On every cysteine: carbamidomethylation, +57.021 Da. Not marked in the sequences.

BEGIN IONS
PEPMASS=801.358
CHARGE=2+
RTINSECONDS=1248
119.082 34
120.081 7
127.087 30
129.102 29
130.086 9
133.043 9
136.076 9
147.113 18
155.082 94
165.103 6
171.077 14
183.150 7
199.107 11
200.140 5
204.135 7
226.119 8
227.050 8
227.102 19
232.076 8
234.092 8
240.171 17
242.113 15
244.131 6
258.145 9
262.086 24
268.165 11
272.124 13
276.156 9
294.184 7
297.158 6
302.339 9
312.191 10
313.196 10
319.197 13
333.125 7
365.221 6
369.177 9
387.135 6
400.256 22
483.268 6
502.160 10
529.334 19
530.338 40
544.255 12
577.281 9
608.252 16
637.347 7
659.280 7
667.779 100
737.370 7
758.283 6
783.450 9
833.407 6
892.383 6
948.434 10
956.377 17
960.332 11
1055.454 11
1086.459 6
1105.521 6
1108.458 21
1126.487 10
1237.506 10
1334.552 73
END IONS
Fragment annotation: {"127.087": "a2", "129.102": "y1-H2O", "130.086": "y1-NH3", "133.043": "immonium C(cam)", "147.113": "y1", "155.082": "b2", "199.107": "int. PE-CO", "227.102": "int. PE", "240.171": "a3", "258.145": "y2-H2O", "268.165": "b3", "276.156": "y2", "365.221": "b4", "387.135": "int. PEC", "502.160": "int. PECD", "577.281": "y5", "667.779": "y11^2", "758.283": "int. PECDQQ", "833.407": "y7", "948.434": "y8", "1108.458": "y9", "1237.506": "y10", "1334.552": "y11"}
Proposed sequence: GPIPECDQQSDVEK
Confidence in the match: 0.99
Calculated monoisotopic mass: 1600.7039 Da; Cleavages seen: 9 of 13; Protein: Rab GDP dissociation inhibitor (QR46_0740, A0A132NYQ0); Protein positions: 314-327; Observed mass: 1600.701 Da; Order not shown by the fragments: G1-P2, S10-V12

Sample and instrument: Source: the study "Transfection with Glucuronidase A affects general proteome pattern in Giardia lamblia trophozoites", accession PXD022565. Species sampled: Giardia duodenalis assemblage B. Experimental condition: strain: WBC6; material: trophozoites; genotype: wild type (untransfected); medium: modified TYI-S-33. Proteolysis: trypsin. The instrument in this experiment was Q Exactive HF; ions were fragmented by HCD.